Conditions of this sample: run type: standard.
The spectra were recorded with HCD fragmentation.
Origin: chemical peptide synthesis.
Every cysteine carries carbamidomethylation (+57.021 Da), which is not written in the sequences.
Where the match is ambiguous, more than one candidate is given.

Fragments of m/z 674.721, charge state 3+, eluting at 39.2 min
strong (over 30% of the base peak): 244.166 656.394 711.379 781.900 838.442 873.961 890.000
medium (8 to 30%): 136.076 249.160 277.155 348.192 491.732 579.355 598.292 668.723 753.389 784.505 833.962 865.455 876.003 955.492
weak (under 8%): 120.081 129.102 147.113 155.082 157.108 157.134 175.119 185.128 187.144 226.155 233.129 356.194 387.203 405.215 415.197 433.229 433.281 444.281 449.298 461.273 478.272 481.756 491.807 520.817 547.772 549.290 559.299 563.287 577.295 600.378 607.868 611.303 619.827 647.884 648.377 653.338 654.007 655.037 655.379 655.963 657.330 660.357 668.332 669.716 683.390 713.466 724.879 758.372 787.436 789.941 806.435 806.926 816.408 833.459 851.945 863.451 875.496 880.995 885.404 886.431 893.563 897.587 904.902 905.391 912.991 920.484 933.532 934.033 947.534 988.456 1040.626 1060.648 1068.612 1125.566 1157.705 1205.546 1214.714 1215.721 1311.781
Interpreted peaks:
| m/z | ion |
|---|---|
| 147.11 | y1 |
| 244.17 | y2 |
| 444.28 | y4 |
| 600.38 | y5 |
| 713.47 | y6 |
| 784.51 | y7 |
| 897.59 | y8 |
| 449.30 | y8(2+) |
| 1060.65 | y9 |
| 1157.71 | y10 |
| 579.36 | y10(2+) |
| 607.87 | y11(2+) |
| 1311.78 | y12 |
| 656.39 | y12(2+) |
| 933.53 | y18(2+) |
| 598.29 | b6 |
| 711.38 | b7 |
| 356.19 | b7(2+) |
| 865.46 | b9 |
| 433.23 | b9(2+) |
| 481.76 | b10(2+) |
| 1125.57 | b11 |
| 563.29 | b11(2+) |
| 619.83 | b12(2+) |
| 789.94 | b15(2+) |
| 833.46 | b16(2+) |
| 890.00 | b17(2+) |
| 129.10 | y1-H2O |
| 226.16 | y2-H2O |
| 647.88 | y12-NH3(2+) |
| 876.00 | y17-H2O(2+) |
| 881.00 | b17-H2O(2+) |
| 668.72 | parent-H2O(3+) |
| 155.08 | int(PG) |
| 157.13 | int(AL-CO) |
| 185.13 | int(AL) |
| 415.20 | int(PGPY) |
| 136.08 | immonium Y |
| 833.96 | b16(2+) M+1 |
| 934.03 | y18(2+) M+1 |
Suggested sequence: RPSEGALPGPYIALRSIPK (firm)
Calculated mass: 2021.1422 Da
Explained intensity: 45%
Measured neutral mass: 2021.141 Da
Looks chimeric with: LYAIGGEFQRTPISSVER, charge 3, m/z 675.02; its peaks: y1 175.12, b2 277.16, b3 348.19, b4 461.27, y5 577.30, y7 787.44